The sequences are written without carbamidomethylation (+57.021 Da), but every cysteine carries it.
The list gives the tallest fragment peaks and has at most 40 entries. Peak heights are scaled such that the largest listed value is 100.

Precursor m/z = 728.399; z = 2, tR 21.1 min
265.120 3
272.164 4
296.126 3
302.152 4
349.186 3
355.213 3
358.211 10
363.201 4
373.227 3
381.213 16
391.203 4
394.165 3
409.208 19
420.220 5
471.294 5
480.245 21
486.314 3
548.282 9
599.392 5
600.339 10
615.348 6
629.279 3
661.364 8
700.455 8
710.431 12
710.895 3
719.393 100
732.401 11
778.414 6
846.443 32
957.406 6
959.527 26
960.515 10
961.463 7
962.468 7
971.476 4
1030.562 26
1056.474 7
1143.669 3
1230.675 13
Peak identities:
- b3-NH3, 296.126
- y3, 349.186
- b4-NH3, 409.208
- y4, 420.220
- b5-NH3, 480.245
- y5, 548.282
- y6, 661.364
- p-H2O++, 719.393
- y7, 732.401
- b8-NH3, 778.414
- y8, 846.443
- y9, 959.527
- y10, 1030.562
- y12, 1230.675
Possible peptides: {"QPSIAINAIQASSR": "very high, 99%"}
PTMs: none | Formula: C61H106N20O21 | Calculated monoisotopic mass: 1454.7841 Da | Share of listed intensity explained: 65% | Bonds covered: 9 of 13 | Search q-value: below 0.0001 | Neutral mass: 1454.783 Da

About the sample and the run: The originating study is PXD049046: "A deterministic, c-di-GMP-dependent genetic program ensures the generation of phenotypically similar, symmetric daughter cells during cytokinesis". Sample from Myxococcus xanthus. Recorded for this sample: material: cells; treatment: biotin 100 µM and cephalexin 35 µg/ml; time: 4 h; medium: 1% CTT liquid medium; extract: streptavidin enrichment of biotinylated proteins, on-bead tryptic digest. For digestion, trypsin was used. Acquisition details: instrument Orbitrap Exploris 480, fragmentation HCD.